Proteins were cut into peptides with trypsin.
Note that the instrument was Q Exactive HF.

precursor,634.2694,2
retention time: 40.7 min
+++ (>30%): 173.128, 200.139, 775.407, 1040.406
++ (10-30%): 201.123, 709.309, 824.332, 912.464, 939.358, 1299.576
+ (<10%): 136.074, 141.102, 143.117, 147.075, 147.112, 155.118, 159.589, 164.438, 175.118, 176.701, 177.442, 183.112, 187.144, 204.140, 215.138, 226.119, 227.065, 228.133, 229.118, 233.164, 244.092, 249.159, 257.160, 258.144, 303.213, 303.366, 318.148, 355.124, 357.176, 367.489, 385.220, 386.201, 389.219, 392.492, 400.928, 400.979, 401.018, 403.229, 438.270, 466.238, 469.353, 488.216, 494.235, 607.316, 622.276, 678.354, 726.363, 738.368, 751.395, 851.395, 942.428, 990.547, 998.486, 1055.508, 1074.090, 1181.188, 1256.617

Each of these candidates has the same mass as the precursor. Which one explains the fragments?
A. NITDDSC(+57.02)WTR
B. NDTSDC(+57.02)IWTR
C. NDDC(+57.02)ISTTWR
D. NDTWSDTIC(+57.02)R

Select A (NITDDSC(+57.02)WTR). Matched b and y ions stand at 7 for A, 1 for B, 1 for C and 1 for D.

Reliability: near certain
Peaks accounted for: 175.118 [y1]; 200.139 [a2]; 228.133 [b2]; 622.276 [y4]; 709.309 [y5]; 824.332 [y6]; 939.358 [y7]; 1040.406 [y8]